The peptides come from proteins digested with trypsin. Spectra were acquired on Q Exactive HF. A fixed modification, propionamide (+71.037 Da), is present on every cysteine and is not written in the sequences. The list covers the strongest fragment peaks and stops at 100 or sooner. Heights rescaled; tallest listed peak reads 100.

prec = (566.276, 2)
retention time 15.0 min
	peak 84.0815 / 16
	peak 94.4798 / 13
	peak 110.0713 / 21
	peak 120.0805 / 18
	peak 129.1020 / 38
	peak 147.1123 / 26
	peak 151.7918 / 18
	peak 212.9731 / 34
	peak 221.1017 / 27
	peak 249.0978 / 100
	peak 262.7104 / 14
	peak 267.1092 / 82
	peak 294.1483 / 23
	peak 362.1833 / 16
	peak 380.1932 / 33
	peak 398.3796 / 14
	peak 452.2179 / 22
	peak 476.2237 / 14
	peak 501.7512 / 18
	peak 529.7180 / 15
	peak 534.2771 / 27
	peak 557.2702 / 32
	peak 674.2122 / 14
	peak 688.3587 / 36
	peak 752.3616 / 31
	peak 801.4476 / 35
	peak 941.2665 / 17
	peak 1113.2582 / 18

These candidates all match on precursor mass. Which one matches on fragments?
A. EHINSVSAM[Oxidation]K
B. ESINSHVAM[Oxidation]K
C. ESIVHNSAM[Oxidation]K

Answer: A

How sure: 99%
Peak identities: 147.1123 y1 | 294.1483 y2 | 452.2179 y4 | 752.3616 y7 | 501.7512 y9++ | 267.1092 b2 | 380.1932 b3 | 129.1020 y1-H2O | 688.3587 y7-CH4SO | 801.4476 y8-CH4SO | 249.0978 b2-H2O | 362.1833 b3-H2O | 476.2237 b4-H2O | 534.2771 prec-CH4SO++ | 557.2702 prec-H2O++ | 84.0815 Imm-K-NH3 | 110.0713 Imm-H